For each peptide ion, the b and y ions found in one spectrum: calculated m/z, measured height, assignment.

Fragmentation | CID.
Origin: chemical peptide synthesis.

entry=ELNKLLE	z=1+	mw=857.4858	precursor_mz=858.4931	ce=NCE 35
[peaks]
> 243.134  3 <b2>
> 357.177  5 <b3>
> 485.272  23 <b4>
> 502.324  5 <y4>
> 598.356  63 <b5>
> 616.366  10 <y5>
> 711.440  100 <b6>
> 729.451  5 <y6>
$$$$

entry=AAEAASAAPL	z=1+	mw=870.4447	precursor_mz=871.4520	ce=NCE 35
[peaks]
> 414.198  2 <b5>
> 501.230  2 <b6>
> 572.267  14 <b7>
> 643.305  100 <b8>
> 740.357  2 <b9>
$$$$

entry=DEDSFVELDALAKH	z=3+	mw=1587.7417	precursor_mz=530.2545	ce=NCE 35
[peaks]
> 245.077  17 <b2>
> 270.169  1 <y5^2>
> 284.172  5 <y2>
> 355.209  1 <y3>
> 360.104  4 <b3>
> 384.224  3 <y7^2>
> 447.136  4 <b4>
> 448.745  6 <y8^2>
> 468.293  3 <y4>
> 498.280  19 <y9^2>
> 539.330  6 <y5>
> 571.814  15 <y10^2>
> 594.204  4 <b5>
> 615.330  17 <y11^2>
> 654.357  2 <y6>
> 672.843  100 <y12^2>
> 693.273  2 <b6>
> 717.343  1 <b13^2>
> 737.365  4 <y13^2>
> 767.441  3 <y7>
$$$$

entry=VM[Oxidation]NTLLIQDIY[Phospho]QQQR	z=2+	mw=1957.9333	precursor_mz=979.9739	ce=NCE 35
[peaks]
> 303.178  3 <y2>
> 361.154  4 <b3>
> 431.236  11 <y3>
> 462.202  5 <b4>
> 515.721  6 <y7^2>
> 559.295  19 <y4>
> 575.286  8 <b5>
> 636.293  3 <y9^2>
> 688.370  14 <b6>
> 692.835  2 <y10^2>
> 749.377  6 <y11^2>
> 799.901  9 <y12^2>
> 801.454  18 <b7>
> 802.324  62 <y5>
> 856.922  8 <y13^2>
> 915.408  55 <y6>
> 929.512  27 <b8>
> 930.440  100 <y14^2>
> 1030.435  54 <y7>
> 1044.539  8 <b9>
> 1157.623  12 <b10>
> 1158.494  30 <y8>
> 1271.578  82 <y9>
> 1384.662  57 <y10>
> 1400.653  13 <b11>
> 1497.746  10 <y11>
> 1528.712  8 <b12>
> 1598.794  6 <y12>
> 1656.770  3 <b13>
> 1712.837  5 <y13>
> 1784.829  8 <b14>
$$$$

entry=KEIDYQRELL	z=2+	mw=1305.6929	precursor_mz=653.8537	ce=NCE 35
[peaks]
> 245.186  2 <y2>
> 258.145  8 <b2>
> 371.229  8 <b3>
> 467.243  3 <b7^2>
> 468.743  5 <y7^2>
> 486.256  44 <b4>
> 530.330  14 <y4>
> 531.764  25 <b8^2>
> 588.306  100 <b9^2>
> 589.806  4 <y9^2>
> 658.388  3 <y5>
> 777.378  4 <b6>
> 821.452  73 <y6>
> 933.479  4 <b7>
> 936.479  35 <y7>
> 1049.563  50 <y8>
> 1062.521  4 <b8>
> 1175.605  1 <b9>
> 1178.605  39 <y9>
$$$$

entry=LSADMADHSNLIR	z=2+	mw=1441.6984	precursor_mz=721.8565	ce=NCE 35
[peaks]
> 272.160  4 <b3>
> 288.203  9 <y2>
> 370.214  5 <y6^2>
> 387.187  17 <b4>
> 401.287  8 <y3>
> 421.179  3 <b8^2>
> 427.728  4 <y7^2>
> 463.246  4 <y8^2>
> 464.695  2 <b9^2>
> 515.330  23 <y4>
> 518.228  6 <b5>
> 521.717  6 <b10^2>
> 528.766  56 <y9^2>
> 578.259  6 <b11^2>
> 586.280  30 <y10^2>
> 589.265  9 <b6>
> 602.362  44 <y5>
> 621.798  73 <y11^2>
> 634.801  9 <b12^2>
> 665.314  60 <y12^2>
> 704.292  100 <b7>
> 739.421  67 <y6>
> 841.351  22 <b8>
> 854.448  69 <y7>
> 925.485  64 <y8>
> 928.383  13 <b9>
> 1042.426  6 <b10>
> 1056.526  28 <y9>
> 1155.510  12 <b11>
> 1171.552  14 <y10>
> 1242.590  8 <y11>
> 1268.594  25 <b12>
> 1329.622  2 <y12>
$$$$

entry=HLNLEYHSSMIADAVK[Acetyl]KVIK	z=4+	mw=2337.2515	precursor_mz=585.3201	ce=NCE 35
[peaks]
> 183.100  2 <b3^2>
> 239.642  2 <b4^2>
> 244.184  5 <y4^2>
> 251.150  18 <b2>
> 252.850  2 <y6^3>
> 260.197  13 <y2>
> 276.529  2 <y7^3>
> 303.152  2 <b7^3>
> 304.164  3 <b5^2>
> 329.237  6 <y5^2>
> 332.163  2 <b8^3>
> 338.550  2 <y9^3>
> 359.265  12 <y3>
> 361.174  2 <b9^3>
> 365.193  3 <b3>
> 376.245  2 <y10^3>
> 378.771  10 <y6^2>
> 385.695  2 <b6^2>
> 414.289  79 <y7^2>
> 419.925  2 <y11^3>
> 442.548  3 <b11^3>
> 448.935  2 <y12^3>
> 454.225  40 <b7^2>
> 466.227  3 <b12^3>
> 471.803  38 <y8^2>
> 478.277  9 <b4>
> 487.360  15 <y4>
> 497.741  14 <b8^2>
> 504.570  15 <b13^3>
> 507.321  12 <y9^2>
> 523.632  30 <y14^3>
> 528.249  14 <b14^3>
> 541.257  18 <b9^2>
> 561.272  16 <b15^3>
> 563.863  28 <y10^2>
> 577.987  74 <y15^3>
> 606.777  14 <b10^2>
> 607.320  51 <b5>
> 617.973  4 <b16^3>
> 621.001  3 <y16^3>
> 629.384  7 <y11^2>
> 657.466  42 <y5>
> 658.696  21 <y17^3>
> 660.672  8 <b17^3>
> 663.319  26 <b11^2>
> 672.900  23 <y12^2>
> 693.695  20 <b18^3>
> 696.710  43 <y18^3>
> 698.838  30 <b12^2>
> 716.416  69 <y13^2>
> 731.389  10 <b19^3>
> 734.405  37 <y19^3>
> 756.534  100 <y6>
> 770.383  33 <b6>
> 784.945  22 <y14^2>
> 791.870  42 <b14^2>
> 827.571  11 <y7>
> 841.404  11 <b15^2>
> 866.477  9 <y15^2>
> 907.442  3 <b7>
> 926.457  19 <b16^2>
> 930.998  9 <y16^2>
> 942.598  10 <y8>
> 987.540  3 <y17^2>
> 990.504  6 <b17^2>
> 1013.635  5 <y9>
> 1040.038  6 <b18^2>
> 1212.547  1 <b10>
$$$$

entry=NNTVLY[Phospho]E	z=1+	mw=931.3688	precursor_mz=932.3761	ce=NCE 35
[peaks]
> 330.141  3 <b3>
> 391.090  19 <y2>
> 429.209  18 <b4>
> 504.174  100 <y3>
> 542.293  31 <b5>
> 603.243  33 <y4>
> 704.290  32 <y5>
> 785.323  96 <b6>
> 818.333  12 <y6>
$$$$

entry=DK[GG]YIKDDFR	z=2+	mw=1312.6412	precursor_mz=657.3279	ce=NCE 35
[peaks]
> 276.624  2 <y4^2>
> 322.187  100 <y2>
> 340.672  1 <y5^2>
> 358.172  5 <b2>
> 437.214  8 <y3>
> 439.224  2 <b6^2>
> 478.745  2 <y7^2>
> 521.235  7 <b3>
> 552.241  9 <y4>
> 570.272  2 <b8^2>
> 599.814  64 <y8^2>
> 634.320  28 <b4>
> 680.336  17 <y5>
> 762.414  3 <b5>
> 793.420  30 <y6>
> 877.441  11 <b6>
> 956.484  42 <y7>
> 992.468  94 <b7>
> 1139.537  2 <b8>
$$$$

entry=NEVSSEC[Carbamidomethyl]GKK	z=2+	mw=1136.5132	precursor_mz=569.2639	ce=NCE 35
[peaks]
> 244.093  28 <b2>
> 332.229  2 <y3>
> 343.161  29 <b3>
> 398.187  2 <y7^2>
> 430.193  5 <b4>
> 447.721  20 <y8^2>
> 492.260  11 <y4>
> 496.211  2 <b9^2>
> 512.242  11 <y9^2>
> 517.225  10 <b5>
> 621.302  5 <y5>
> 646.268  2 <b6>
> 708.334  21 <y6>
> 795.367  100 <y7>
> 806.299  1 <b7>
> 894.435  63 <y8>
> 991.415  7 <b9>
$$$$

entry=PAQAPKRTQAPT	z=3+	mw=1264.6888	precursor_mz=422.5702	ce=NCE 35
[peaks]
> 169.097  12 <b2>
> 217.118  37 <y2>
> 288.155  3 <y3>
> 297.156  13 <b3>
> 368.193  30 <b4>
> 375.224  7 <b7^2>
> 416.214  31 <y4>
> 425.748  1 <b8^2>
> 449.759  9 <y8^2>
> 465.246  3 <b5>
> 485.277  16 <y9^2>
> 489.778  22 <b9^2>
> 517.262  13 <y5>
> 525.296  100 <b10^2>
> 549.307  70 <y10^2>
> 573.823  6 <b11^2>
> 584.825  55 <y11^2>
> 593.341  1 <b6>
> 673.363  3 <y6>
$$$$